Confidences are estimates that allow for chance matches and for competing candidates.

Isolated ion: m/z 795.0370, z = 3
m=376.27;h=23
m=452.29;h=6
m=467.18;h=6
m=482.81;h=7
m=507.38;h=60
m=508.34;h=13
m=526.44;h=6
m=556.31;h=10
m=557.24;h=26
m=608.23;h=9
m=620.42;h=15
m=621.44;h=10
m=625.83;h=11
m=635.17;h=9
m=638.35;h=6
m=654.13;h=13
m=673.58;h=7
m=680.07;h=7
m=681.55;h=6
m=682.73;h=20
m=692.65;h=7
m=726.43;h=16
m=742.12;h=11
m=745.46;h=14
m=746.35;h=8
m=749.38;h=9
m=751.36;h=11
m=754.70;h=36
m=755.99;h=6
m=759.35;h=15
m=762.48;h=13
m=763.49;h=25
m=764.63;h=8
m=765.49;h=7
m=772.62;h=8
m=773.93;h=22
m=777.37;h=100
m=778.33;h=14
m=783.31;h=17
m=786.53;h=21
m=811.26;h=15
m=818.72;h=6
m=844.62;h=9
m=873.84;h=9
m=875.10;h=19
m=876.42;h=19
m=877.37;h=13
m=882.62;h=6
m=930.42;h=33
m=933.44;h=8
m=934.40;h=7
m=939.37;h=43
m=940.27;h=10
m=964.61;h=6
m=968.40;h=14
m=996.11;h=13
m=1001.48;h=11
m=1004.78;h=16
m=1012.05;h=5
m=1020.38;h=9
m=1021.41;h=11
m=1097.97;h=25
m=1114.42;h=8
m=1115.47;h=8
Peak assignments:
507.38: y2
939.37: y16(2+) or b19(2+)
754.70: y13(2+)
376.27: y1
682.73: y11(2+)
876.42: b8
875.10: y15(2+)
1004.78: b20(2+)
811.26: y14(2+)
620.42: y3
877.37: b8 iso1
508.34: y2 iso1
654.13: y10(2+)
1020.38: b10
635.17: b6
933.44: b9
673.58: y11-H2O(2+)
482.81: y6(2+)
526.44: y7(2+)
882.62: b18(2+)
964.61: y6
Match: [+42.0106]-M[+15.9949]DGSGEQLGSGGPTSSEQIMK[+229.1629] (99%)
Calculated mass: 2382.0882 Da
Error: +0.4 ppm
Residues the ladder does not order: M1-E6, G12-T14, S16-Q18

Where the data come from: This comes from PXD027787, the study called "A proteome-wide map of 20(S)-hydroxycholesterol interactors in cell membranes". Source organism: Mus musculus. Conditions of this sample: strain: NIH3T3; material: cell lysate; extract: biotinylated 20(S)-hydroxycholesterol probe pulldown; method: TMT6plex labelling, real-time search. Protease for the digest: trypsin. Fragmentation mode: CID. MS2 resolution: low (0.5 m/z tolerance).